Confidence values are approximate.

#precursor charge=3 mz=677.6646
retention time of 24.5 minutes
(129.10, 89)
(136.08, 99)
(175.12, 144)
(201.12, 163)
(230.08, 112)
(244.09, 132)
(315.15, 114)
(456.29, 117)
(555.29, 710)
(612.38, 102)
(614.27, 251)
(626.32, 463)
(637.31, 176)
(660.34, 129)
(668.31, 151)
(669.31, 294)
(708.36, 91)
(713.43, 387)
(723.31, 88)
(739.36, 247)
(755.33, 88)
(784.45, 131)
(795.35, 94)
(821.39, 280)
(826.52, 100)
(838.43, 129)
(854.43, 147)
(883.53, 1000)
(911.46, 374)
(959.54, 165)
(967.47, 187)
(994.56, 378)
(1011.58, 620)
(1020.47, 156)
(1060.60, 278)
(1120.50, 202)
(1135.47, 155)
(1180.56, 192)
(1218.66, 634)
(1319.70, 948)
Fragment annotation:
* 555.29 = y(5)
* 626.32 = y(6)
* 911.46 = y(9)
* 854.43 = y(8)
* 175.12 = y(1)
* 136.08 = imm(Y)
* 708.36 = y(7)-NH3
Top candidate: AASYGQDITNVGEVAPAPDR (probable)
Theoretical neutral mass: 2029.9705 Da
Mass error: +0.7 ppm
Explained intensity: 20%
Backbone bonds with an ion: 5 of 19
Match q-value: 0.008
Neutral mass: 2029.972 Da
Residues whose order the peaks leave open: A1-V11, E13-V14, P16-D19

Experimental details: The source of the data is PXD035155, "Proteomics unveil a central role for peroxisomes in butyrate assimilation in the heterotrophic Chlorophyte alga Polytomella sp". The analysed material came from Polytomella sp. SAG 198.80. The protease here was trypsin. MS used: Q Exactive HF.